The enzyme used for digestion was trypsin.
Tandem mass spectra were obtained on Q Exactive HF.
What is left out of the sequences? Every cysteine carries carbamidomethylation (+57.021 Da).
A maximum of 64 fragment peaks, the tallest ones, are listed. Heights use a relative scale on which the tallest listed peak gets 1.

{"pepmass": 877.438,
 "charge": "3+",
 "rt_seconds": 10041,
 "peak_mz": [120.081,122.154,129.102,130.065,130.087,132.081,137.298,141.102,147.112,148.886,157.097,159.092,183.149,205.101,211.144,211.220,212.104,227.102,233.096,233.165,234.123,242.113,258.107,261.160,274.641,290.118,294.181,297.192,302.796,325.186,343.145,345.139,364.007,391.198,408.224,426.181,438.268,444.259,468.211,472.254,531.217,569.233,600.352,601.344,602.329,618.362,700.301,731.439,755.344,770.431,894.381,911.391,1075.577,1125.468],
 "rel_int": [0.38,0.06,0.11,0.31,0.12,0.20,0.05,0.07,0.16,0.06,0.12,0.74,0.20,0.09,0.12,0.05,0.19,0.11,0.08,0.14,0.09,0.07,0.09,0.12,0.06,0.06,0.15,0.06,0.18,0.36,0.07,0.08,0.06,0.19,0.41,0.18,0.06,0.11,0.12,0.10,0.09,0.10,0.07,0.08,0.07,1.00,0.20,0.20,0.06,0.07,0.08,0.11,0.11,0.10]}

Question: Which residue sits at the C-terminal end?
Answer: It is lysine (K).

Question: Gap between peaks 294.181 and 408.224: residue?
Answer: The gap amounts to 114.043; the matching residue is asparagine (N) at residue mass 114.043.

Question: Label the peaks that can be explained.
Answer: y1 147.112, y2 294.181, y3 408.224, y4^2 261.160, y5 618.362, y6 731.439, y9 1075.577, b2 233.096, b3 290.118, b7 700.301, b9 911.391, y1-H2O 129.102, y1-NH3 130.087, y3-NH3 391.198, b11-H2O 1125.468, a2 205.101, internal LP-CO 183.149, internal LP 211.144, internal PN 212.104, internal PE 227.102, internal GPS 242.113, internal EQ 258.107, internal PIN 325.186, internal PNM 343.145, internal SEQ 345.139, internal LPIN 438.268, internal PINF 472.254, internal WSEQ 531.217, Imm-F 120.081, Imm-W 159.092

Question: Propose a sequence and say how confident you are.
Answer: TMGPSPEPNMTILWSEQLPINFK (secure, 99%)